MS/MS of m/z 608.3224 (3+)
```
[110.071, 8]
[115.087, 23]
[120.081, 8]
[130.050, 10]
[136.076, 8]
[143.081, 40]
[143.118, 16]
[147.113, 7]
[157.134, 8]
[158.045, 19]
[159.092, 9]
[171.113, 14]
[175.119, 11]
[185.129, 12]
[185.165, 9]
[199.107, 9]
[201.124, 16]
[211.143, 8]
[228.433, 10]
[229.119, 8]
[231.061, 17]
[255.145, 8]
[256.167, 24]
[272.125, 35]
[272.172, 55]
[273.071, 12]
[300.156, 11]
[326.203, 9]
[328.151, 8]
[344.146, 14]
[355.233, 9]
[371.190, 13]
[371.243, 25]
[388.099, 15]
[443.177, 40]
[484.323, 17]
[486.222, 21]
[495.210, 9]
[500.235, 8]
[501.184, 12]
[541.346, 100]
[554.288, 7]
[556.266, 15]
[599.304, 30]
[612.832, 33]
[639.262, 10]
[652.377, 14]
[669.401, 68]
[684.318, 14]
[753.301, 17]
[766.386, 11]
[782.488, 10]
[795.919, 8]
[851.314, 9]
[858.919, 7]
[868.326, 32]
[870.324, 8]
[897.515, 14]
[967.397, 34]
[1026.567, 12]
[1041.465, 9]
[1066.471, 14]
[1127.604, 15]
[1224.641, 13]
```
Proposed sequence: AAEVDLPTEDLQGLVPR, probability 0.99
Molecular formula: C79H131N21O28
Monoisotopic mass: 1821.9472 Da
Error: -1.0 ppm
Matched intensity: 63%
Bonds covered: 15 of 16
Taxon: Rattus norvegicus
Observed mass: 1821.945 Da
Stretches of unproven order: none
Annotated peaks: a2 = 115.09, b2 = 143.08, int(GL-CO) = 143.12, int(GL) = 171.11, y1 = 175.12, int(PT) = 199.11, int(EV-CO) = 201.12, int(LP) = 211.14, int(EV) = 229.12, y2-NH3 = 255.15, b3 = 272.13, y2 = 272.17, int(AEV) = 300.16, int(PTE) = 328.15, int(EVD) = 344.15, b4 = 371.19, y3 = 371.24, int(PTED) = 443.18, y4 = 484.32, b5 = 486.22, y5 = 541.35, b6 = 599.30, y11^2 = 612.83, y6-NH3 = 652.38, y6 = 669.40, int(PTEDLQ) = 684.32, y7 = 782.49, y8 = 897.52, y9 = 1026.57, b10 = 1041.47, y10 = 1127.60

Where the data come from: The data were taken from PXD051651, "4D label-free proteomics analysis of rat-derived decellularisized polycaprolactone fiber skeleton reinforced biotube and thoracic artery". The sample comes from Rattus norvegicus. Decellularized scaffolds trypsin-digested; peptides separated on EASY-nLC 1000 nano-UHPLC, NSI ionization, analysed label-free (4D) on Orbitrap Exploris 480. Sample details: material: decellularized polycaprolactone fiber reinforced biotube. The peptides result from digestion with trypsin. MS/MS fragmentation: HCD.